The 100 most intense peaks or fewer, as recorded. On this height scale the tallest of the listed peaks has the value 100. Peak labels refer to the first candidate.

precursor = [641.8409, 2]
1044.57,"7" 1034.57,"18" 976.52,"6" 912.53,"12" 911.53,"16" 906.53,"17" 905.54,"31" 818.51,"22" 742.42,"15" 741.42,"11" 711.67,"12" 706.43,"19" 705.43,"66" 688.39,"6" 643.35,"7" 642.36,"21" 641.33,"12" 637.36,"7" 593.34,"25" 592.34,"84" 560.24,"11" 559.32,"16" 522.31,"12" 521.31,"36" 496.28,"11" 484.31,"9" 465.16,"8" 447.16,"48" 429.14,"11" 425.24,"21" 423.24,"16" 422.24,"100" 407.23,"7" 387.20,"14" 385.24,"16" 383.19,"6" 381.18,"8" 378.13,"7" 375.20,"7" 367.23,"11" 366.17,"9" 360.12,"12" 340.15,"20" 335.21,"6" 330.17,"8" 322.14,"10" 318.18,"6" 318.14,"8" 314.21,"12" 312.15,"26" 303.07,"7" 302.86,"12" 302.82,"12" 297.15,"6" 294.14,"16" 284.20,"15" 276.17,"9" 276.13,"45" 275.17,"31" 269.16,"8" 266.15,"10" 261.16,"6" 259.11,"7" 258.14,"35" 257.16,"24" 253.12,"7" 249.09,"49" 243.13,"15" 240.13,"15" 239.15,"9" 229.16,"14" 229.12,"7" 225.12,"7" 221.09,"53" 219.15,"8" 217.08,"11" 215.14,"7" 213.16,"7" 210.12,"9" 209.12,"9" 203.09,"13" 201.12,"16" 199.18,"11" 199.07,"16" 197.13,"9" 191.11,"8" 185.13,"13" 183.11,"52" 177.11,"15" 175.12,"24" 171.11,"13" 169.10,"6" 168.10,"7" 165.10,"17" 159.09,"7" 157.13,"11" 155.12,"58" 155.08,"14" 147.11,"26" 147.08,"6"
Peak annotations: 147.11 is y(1) +K; 275.17 is y(2) +Q; 422.24 is y(3) +F; 521.31 is y(4) +V; 592.34 is y(5) +A; 705.43 is y(6) +I; 818.51 is y(7) +L; 905.54 is y(8) +S; 249.09 is b(2) +C(+31.99)I; 378.13 is b(3) +E; 465.16 is b(4) +S; 257.16 is y(2)-H2O; 258.14 is y(2)-NH3; 360.12 is b(3)-H2O; 447.16 is b(4)-H2O; 560.24 is b(5)-H2O; 221.09 is a(2); 284.20 is internal-IAV; 312.15 is internal-IES-H2O; 318.18 is internal-AVF; 330.17 is internal-IES; 375.20 is internal-VFQ; 385.24 is internal-SLIA; 423.24 is y(3) M+1; 522.31 is y(4) M+1; 706.43 is y(6) M+1
Call: C(+31.99)IESLIAVFQK (90%)
Elemental formula: C57H95N13O18S; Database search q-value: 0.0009; Organism: Homo sapiens

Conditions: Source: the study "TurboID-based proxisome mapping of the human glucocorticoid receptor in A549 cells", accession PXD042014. Origin (species): Homo sapiens. Sample conditions: strain: A549; material: cells; extract: streptavidin pull-down of biotinylated proteins. The peptides result from digestion with trypsin. Instrument: Q Exactive HF, HCD.